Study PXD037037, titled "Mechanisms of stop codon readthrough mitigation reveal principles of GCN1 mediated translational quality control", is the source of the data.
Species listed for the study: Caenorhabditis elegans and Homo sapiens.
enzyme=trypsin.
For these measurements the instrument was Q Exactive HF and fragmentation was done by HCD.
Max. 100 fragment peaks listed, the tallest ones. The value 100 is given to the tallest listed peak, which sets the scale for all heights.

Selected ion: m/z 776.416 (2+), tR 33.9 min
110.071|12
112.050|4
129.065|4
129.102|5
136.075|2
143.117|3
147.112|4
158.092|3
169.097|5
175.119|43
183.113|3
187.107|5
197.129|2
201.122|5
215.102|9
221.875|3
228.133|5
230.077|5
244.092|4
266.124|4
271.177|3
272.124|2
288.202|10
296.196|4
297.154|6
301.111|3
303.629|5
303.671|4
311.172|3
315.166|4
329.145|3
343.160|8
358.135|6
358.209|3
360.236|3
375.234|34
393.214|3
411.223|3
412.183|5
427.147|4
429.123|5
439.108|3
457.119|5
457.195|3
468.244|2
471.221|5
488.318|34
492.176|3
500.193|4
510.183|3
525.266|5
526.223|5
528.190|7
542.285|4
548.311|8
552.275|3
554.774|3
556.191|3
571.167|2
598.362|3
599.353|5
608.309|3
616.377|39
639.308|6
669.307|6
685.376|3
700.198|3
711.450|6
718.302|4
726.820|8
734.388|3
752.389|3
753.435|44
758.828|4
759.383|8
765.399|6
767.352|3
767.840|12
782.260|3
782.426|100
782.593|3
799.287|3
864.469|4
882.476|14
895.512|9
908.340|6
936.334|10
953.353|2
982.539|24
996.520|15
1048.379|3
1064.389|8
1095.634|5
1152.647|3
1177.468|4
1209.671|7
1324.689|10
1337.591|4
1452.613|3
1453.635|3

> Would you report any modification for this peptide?
Yes; carbamidomethylation on K14.

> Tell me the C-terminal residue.
R, that is, arginine.

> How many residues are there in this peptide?
It contains 15 residues.

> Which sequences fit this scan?
GAVDGGLSIPHSTK(+57.02)R
Reliability: very likely

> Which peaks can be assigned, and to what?
110.071 (H immonium), 129.065 (b2), 158.092 (y1-NH3), 175.119 (y1), 228.133 (b3), 230.077 (int. DGG), 272.124 (int. VDG), 315.166 (a4), 329.145 (int. VDGG), 343.160 (b4), 360.236 (y2), 548.311 (y4), 552.275 (b7-H2O), 639.308 (b8-H2O), 685.376 (y5), 752.389 (b9-H2O), 765.399 (y6-NH3), 782.426 (y6), 895.512 (y7), 982.539 (y8), 1095.634 (y9), 1152.647 (y10), 1209.671 (y11), 1324.689 (y12)

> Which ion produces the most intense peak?
m/z 782.426 is identified as y6, representing the last 6 residues (PHSTKR), charge 1+.

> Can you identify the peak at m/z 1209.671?
It is y11 at m/z 1209.671: the last 11 residues (GGLSIPHSTKR), charge 1+.

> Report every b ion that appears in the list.
b2, b3 and b4.

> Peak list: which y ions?
y1, y2, y4, y5, y6, y7, y8, y9, y10, y11 and y12.